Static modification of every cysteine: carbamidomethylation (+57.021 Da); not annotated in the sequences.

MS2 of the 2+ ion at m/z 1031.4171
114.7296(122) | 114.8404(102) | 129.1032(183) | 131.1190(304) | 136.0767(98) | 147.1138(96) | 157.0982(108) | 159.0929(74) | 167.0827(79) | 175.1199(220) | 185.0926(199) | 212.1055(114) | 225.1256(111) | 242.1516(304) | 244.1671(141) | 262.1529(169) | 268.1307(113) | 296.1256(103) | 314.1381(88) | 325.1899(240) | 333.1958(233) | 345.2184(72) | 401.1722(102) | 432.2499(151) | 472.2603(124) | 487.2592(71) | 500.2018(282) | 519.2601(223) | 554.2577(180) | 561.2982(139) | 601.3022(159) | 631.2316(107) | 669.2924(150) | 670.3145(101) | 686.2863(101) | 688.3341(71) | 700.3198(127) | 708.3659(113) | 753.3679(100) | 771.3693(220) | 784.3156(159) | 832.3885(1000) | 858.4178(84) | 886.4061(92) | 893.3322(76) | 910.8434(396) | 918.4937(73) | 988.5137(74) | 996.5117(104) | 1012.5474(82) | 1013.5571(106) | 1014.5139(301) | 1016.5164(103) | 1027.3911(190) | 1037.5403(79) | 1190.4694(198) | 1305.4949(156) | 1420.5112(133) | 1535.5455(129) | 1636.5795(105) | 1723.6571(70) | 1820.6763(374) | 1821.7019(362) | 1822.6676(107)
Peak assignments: y1 at 175.1199 | y2 at 262.1529 | y4 at 554.2577 | y5 at 669.2924 | y6 at 784.3156 | y8 at 1027.3911 | y9 at 1190.4694 | y10 at 1305.4949 | y11 at 1420.5112 | y12 at 1535.5455 | y13 at 1636.5795 | y15 at 1820.6763 | y15++ at 910.8434 | b2 at 242.1516 | b2-NH3 at 225.1256 | immonium Y at 136.0767
Potential peptides:
1) IQPSTDDDYNEDDYESR: high, 99%
Mods: none | Precursor mass error: +5.5 ppm | Intensity explained: 30% | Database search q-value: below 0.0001 | Source protein: ATP-binding cassette transporter (SNQ2, A0A1D8PQ95) | Species: Candida albicans | Neutral mass: 2060.820 Da

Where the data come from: The sample material stems from Candida albicans. Experimental condition: material: isolated mitochondria; extract: FASP trypsin digest. The protein sample was treated with trypsin for digestion. The instrument in this experiment was LTQ Orbitrap Elite; ions were fragmented by HCD.